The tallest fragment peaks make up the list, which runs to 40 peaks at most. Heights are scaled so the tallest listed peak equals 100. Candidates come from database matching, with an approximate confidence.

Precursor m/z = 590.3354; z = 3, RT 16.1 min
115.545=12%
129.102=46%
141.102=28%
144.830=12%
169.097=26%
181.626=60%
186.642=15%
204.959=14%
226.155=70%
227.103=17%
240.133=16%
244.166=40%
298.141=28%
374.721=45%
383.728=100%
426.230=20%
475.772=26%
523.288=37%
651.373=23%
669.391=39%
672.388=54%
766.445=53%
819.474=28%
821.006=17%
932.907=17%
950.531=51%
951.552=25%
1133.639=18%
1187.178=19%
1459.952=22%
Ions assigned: 383.728 -> y7^2, 226.155 -> y2-H2O, 672.388 -> y13^2, 766.445 -> y7, 950.531 -> y9, 129.102 -> y1-H2O, 374.721 -> y7-H2O^2, 244.166 -> y2, 669.391 -> y6, 523.288 -> b5, 298.141 -> b3, 141.102 -> a2, 819.474 -> b8, 475.772 -> y9^2, 169.097 -> b2, 426.230 -> b4, 227.103 -> int PE
Top candidate: APEKPAPKPSPPAEKPK (very high, 99%)
Modifications: none
Calculated mass: 1767.9883 Da
Precursor error: -2.2 ppm
Explained intensity: 72%
Backbone bonds with an ion: 8 of 16
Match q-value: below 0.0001

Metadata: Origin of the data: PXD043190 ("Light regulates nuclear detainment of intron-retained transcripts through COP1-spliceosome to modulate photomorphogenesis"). The sample derives from Arabidopsis thaliana. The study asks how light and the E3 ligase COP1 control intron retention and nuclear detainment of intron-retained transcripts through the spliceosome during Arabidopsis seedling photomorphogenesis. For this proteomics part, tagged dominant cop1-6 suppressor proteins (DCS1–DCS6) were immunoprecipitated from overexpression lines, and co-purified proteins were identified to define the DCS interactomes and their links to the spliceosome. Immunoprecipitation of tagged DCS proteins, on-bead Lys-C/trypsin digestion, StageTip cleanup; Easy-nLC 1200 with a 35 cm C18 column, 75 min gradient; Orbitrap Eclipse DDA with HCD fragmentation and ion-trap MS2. Sample details: genotype: DCS2 overexpression (YFP tag); treatment: immunoprecipitation bait DCS2 (YFP tag). Proteolysis was carried out with trypsin. How were the ions fragmented? By HCD.